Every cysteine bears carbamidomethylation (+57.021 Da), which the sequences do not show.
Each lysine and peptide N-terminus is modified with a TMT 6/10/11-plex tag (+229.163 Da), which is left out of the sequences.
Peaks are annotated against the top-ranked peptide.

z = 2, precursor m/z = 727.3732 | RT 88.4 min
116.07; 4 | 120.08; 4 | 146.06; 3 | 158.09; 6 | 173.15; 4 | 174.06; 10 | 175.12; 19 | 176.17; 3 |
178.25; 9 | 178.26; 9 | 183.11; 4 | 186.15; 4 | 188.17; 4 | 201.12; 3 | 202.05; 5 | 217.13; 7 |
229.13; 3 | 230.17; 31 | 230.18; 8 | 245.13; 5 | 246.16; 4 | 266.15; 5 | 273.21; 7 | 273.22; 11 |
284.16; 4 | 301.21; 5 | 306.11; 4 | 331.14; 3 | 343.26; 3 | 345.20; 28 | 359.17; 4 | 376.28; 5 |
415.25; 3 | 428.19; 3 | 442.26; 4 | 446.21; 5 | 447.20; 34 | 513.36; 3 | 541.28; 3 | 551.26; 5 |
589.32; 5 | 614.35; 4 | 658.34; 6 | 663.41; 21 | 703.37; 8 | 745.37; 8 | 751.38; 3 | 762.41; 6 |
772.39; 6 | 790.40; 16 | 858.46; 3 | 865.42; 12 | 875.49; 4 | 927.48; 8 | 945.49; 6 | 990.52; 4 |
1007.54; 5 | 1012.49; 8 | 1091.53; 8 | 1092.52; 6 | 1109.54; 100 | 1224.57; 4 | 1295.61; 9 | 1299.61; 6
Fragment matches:
mz,ion
175.12,y1+ +R
246.16,y2+ +A
551.26,y4+ +SW(+31.99)
751.38,y6+ +SI
865.42,y8+ +GG
1012.49,y9+ +F
1109.54,y10+ +P
345.20,b1+ +D
442.26,b2+ +P
589.32,b3+ +F
703.37,b5+ +GG
790.40,b6+ +S
990.52,b8+ +IS
158.09,y1-NH3+
229.13,y2-NH3+
447.20,y3-NH3+
1091.53,y10-H2O+
1092.52,y10-NH3+
772.39,b6-H2O+
762.41,a6+
183.11,SI-H2O internal
201.12,SI internal
217.13,PF-CO internal
245.13,PF internal
306.11,SW(+31.99) internal
359.17,PFGG internal
446.21,PFGGS internal
120.08,imm. F
230.17,tag ion
Shortlist:
* DPFGGSISW(+31.99)AR, 90%
Mods: dioxidation on W9
Formula: C62[13C]4H97N16[15N]O20
Precursor error: +8.1 ppm
Matched intensity: 63%
Bond coverage: 9 of 10
Protein match: 3-chloro-4-hydroxyphenylacetate reductive dehalogenase (cprA, P81594)
Taxon: Desulfitobacterium hafniense
Stretches of unproven order: none

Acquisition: Source organism: Desulfitobacterium hafniense DCB-2. Sample details: strain: DCB-2; material: cells; extract: OFF-Gel peptide fraction; fraction: 07. Digested with trypsin. The peptide ions were fragmented by HCD; the mass spectrometer was Orbitrap Fusion Lumos.